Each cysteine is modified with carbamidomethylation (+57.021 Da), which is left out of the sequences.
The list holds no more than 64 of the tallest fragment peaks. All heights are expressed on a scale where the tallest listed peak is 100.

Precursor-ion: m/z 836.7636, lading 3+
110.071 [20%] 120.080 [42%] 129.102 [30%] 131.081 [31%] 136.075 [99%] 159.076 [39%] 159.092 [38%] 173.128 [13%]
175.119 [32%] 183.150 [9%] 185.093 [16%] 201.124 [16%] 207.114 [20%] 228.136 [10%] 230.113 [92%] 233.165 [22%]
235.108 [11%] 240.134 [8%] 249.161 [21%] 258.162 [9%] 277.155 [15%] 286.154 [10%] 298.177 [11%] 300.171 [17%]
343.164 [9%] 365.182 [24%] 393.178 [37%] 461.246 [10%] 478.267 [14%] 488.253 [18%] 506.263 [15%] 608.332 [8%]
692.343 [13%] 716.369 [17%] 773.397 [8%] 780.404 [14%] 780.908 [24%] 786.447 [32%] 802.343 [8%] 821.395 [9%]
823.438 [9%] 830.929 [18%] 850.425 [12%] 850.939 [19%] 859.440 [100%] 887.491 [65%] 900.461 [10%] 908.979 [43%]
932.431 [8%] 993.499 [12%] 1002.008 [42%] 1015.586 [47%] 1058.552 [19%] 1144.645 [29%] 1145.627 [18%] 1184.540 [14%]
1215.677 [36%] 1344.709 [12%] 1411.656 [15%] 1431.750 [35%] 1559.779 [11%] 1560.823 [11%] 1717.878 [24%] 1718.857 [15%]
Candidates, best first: {"SAAYLWVGTGASEAEKTGAQELLR": "99%"}
Molecular formula: C110H174N30O37
Calculated mass: 2507.2656 Da
Mass error: +1.3 ppm
Explained intensity: 79%
Backbone bonds with an ion: 16 of 23
Precursor neutral mass: 2507.269 Da
Order not shown by the fragments: S1-A2, G10-A11, G18-L23
Peak annotations: 175.119 = y1+; 786.447 = y7+; 887.491 = y8+; 1015.586 = y9+; 1144.645 = y10+; 1215.677 = y11+; 608.332 = y11++; 1344.709 = y12+; 1431.750 = y13+; 716.369 = y13++; 1559.779 = y15+; 780.404 = y15++; 830.929 = y16++; 1717.878 = y17+; 859.440 = y17++; 908.979 = y18++; 1002.008 = y19++; 1058.552 = y20++; 159.076 = b2+; 230.113 = b3+; 393.178 = b4+; 506.263 = b5+; 692.343 = b6+; 850.425 = y17-H2O++; 850.939 = y17-NH3++; 900.461 = y18-NH3++; 993.499 = y19-NH3++; 488.253 = b5-H2O+; 773.397 = b7-H2O+; 131.081 = a2+; 365.182 = a4+; 478.267 = a5+; 207.114 = int(AY-CO); 235.108 = int(AY); 249.161 = int(YL-CO); 258.162 = int(WV-CO); 277.155 = int(YL); 286.154 = int(WV); 300.171 = int(LW); 136.075 = imm. Y; 159.092 = imm. W; 780.908 = y15++ isotope

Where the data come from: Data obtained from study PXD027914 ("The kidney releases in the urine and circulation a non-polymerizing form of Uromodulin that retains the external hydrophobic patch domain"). Sample from Homo sapiens. Experimental condition: material: urine; method: Orbitrap Exploris 480, FAIMS 3 compensation voltages, 180 min gradient. The enzyme used for digestion was trypsin. MS/MS fragmentation: HCD.